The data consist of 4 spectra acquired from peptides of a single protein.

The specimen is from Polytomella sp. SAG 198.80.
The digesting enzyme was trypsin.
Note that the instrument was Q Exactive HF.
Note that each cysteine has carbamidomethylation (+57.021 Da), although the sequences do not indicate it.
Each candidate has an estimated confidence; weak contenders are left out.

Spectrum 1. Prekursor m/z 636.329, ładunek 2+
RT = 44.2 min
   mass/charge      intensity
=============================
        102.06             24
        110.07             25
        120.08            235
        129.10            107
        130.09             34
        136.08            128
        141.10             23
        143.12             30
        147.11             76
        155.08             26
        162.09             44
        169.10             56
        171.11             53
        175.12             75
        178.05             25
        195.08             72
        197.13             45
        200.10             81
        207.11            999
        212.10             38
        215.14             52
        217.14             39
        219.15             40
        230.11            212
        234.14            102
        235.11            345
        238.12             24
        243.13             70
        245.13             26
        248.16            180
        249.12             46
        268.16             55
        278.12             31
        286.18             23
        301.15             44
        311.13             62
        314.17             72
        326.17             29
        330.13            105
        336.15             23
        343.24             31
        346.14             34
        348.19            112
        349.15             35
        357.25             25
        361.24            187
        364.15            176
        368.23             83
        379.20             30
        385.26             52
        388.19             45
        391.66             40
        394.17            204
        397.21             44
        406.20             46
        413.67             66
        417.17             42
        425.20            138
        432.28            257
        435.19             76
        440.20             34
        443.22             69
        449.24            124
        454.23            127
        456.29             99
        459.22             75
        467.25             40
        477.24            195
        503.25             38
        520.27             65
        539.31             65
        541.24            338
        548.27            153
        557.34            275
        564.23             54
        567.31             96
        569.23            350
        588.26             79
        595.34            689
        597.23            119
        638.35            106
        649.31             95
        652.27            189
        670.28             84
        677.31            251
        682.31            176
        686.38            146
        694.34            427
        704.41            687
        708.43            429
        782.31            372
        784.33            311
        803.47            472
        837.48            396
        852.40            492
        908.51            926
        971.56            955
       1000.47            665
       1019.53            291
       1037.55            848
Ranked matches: {"SFEAEIYALTK": "very strong"}
Identified fragments: immonium E (102.06) | immonium F (120.08) | y1-H2O (129.10) | y1-NH3 (130.09) | immonium Y (136.08) | y1 (147.11) | a2 (207.11) | b2 (235.11) | y2 (248.16) | ALT-H2O internal (268.16) | ALT internal (286.18) | AEI internal (314.17) | EAE internal (330.13) | a3 (336.15) | y3-H2O (343.24) | b3-H2O (346.14) | IYA internal (348.19) | y3 (361.24) | b3 (364.15) | EIY-H2O internal (388.19) | EIY internal (406.20) | b4-H2O (417.17) | y4 (432.28) | b4 (435.19) | EAEI internal (443.22) | YALT internal (449.24) | AEIY internal (477.24) | b5 (564.23) | y5 (595.34) | b6 (677.31) | y6 (708.43) | y7 (837.48) | y8 (908.51) | y9-H2O (1019.53) | y9 (1037.55)

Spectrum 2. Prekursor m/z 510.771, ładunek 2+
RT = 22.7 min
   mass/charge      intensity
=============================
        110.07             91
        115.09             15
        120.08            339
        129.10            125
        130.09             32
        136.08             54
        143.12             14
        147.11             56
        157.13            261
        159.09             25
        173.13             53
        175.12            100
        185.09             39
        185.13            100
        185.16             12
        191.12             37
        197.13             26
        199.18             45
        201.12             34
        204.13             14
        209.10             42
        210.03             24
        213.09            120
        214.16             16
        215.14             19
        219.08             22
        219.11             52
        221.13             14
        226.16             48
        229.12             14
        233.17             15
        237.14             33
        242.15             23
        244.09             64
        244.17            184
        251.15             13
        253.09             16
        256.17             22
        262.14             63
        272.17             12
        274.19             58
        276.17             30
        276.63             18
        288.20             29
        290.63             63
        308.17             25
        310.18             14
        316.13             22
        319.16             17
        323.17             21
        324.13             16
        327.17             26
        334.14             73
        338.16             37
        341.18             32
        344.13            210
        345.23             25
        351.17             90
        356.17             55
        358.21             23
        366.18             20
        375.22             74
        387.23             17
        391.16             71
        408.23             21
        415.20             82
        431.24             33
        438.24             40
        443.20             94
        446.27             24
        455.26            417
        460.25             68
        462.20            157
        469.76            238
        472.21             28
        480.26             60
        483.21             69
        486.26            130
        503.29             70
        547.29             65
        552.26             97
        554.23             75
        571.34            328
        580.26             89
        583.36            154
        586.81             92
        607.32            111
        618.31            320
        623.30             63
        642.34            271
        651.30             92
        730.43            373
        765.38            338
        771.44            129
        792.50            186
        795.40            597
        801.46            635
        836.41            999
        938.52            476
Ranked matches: {"AIAFDQIDK": "very strong"}
Identified fragments: immonium F (120.08) | y1-H2O (129.10) | y1-NH3 (130.09) | y1 (147.11) | a2 (157.13) | b2 (185.13) | b3 (256.17) | y2 (262.14) | AFD internal (334.14) | y3 (375.22) | FDQ internal (391.16) | AFDQ internal (462.20) | y4-NH3 (486.26) | y4 (503.29) | y5 (618.31) | y6 (765.38) | y7 (836.41)
Apparently also in the isolation window: FPDMVHAFKPNPK (3+), giving y2 (244.17) | y4 (455.26) | y5 (583.36) | y6 (730.43) | y7 (801.46) | y8 (938.52)

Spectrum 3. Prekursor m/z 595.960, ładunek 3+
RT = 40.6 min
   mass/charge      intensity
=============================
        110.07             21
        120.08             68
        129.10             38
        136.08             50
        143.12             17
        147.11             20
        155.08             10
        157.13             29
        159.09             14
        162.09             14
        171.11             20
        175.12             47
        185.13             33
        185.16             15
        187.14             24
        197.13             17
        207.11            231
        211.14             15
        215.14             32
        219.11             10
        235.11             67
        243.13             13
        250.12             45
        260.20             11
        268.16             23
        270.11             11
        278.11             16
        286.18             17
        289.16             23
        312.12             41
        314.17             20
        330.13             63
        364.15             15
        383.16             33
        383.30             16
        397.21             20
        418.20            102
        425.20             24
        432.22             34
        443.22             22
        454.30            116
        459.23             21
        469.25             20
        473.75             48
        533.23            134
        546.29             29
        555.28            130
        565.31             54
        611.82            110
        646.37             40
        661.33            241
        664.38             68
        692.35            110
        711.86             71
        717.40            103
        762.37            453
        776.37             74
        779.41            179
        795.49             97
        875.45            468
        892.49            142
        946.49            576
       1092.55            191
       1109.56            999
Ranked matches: {"SFEAEIYALTKDEGGR": "very strong"}
Identified fragments: immonium F (120.08) | immonium Y (136.08) | AL-CO internal (157.13) | y1 (175.12) | AL internal (185.13) | LT-CO internal (187.14) | LT-H2O internal (197.13) | a2 (207.11) | LT internal (215.14) | b2 (235.11) | EI internal (243.13) | ALT-H2O internal (268.16) | ALT internal (286.18) | y3 (289.16) | EAE-H2O internal (312.12) | AEI internal (314.17) | EAE internal (330.13) | b3 (364.15) | y4 (418.20) | y9 2+ (473.75) | y5 (533.23) | y10 2+ (555.28) | y11 2+ (611.82) | y6 (661.33) | y13 2+ (711.86) | y7 (762.37) | y8 (875.45) | y9 (946.49) | y10 (1109.56)

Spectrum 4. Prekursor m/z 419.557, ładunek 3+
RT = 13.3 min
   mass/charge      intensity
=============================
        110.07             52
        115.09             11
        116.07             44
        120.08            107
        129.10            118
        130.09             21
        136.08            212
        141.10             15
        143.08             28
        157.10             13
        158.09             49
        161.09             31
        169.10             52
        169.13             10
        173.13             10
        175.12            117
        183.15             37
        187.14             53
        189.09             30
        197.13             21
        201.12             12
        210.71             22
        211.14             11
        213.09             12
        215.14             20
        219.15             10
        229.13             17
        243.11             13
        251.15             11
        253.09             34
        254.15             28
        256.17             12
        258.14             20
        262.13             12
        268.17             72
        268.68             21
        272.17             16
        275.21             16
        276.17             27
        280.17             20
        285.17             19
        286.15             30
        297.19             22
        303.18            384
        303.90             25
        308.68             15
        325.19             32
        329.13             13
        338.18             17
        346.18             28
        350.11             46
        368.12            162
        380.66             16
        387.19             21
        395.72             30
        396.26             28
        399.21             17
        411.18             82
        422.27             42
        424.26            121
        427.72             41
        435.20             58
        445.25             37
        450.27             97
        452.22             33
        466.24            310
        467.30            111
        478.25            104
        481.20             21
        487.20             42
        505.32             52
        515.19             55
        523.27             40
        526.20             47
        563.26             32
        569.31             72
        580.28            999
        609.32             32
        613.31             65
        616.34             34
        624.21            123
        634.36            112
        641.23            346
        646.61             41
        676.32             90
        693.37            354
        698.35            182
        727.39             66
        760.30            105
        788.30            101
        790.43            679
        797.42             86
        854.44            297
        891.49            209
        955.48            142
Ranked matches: {"STITGVEM(+15.99)FKK": "very strong"}
Identified fragments: immonium F (120.08) | y1-H2O (129.10) | y1-NH3 (130.09) | a2 (161.09) | b2 (189.09) | y2 (275.21) | y6 2+ (399.21) | y3 (422.27) | y7 2+ (427.72) | y8 2+ (478.25) | y4 (569.31) | y5-CH4SO (634.36) | y5 (698.35) | y6 (797.42) | y7 (854.44) | y8-CH4SO (891.49) | y8 (955.48)

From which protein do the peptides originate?
Elongation factor Tu (PPAR00522_LOCUS2079, A0A7S0UPJ5, Polytomella parva).

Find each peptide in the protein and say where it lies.
AIAFDQIDK (75-83), STITGVEMFKK (287-297), SFEAEIYALTK (337-347), SFEAEIYALTKDEGGR (337-352).

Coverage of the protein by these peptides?
36 of 426 residues, which is 8%.